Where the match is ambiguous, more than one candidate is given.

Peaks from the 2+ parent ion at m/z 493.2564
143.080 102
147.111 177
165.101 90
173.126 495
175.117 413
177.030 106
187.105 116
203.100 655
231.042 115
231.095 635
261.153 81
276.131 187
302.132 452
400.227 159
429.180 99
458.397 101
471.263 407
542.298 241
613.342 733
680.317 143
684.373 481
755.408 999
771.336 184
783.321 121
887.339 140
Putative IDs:
- TEAAAAAPQR - confident
Calculated monoisotopic mass: 984.4989 Da; Mass error: -0.6 ppm; Matched intensity: 71%; Backbone bonds with an ion: 7 of 9
Peak identities:
- 755.41: y8+
- 613.34: y6+
- 203.10: a2+
- 231.10: b2+
- 684.37: y7+
- 302.13: b3+
- 175.12: y1+
- 471.26: y4+
- 542.30: y5+
- 400.23: y3+
- 143.08: internal AA

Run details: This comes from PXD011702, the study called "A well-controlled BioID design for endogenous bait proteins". The sample originates from Homo sapiens. Protein cleavage by trypsin. Acquisition was done on Q Exactive. These are deconvoluted peaks, so an ion of higher charge, the precursor included, can appear at its 1+ m/z.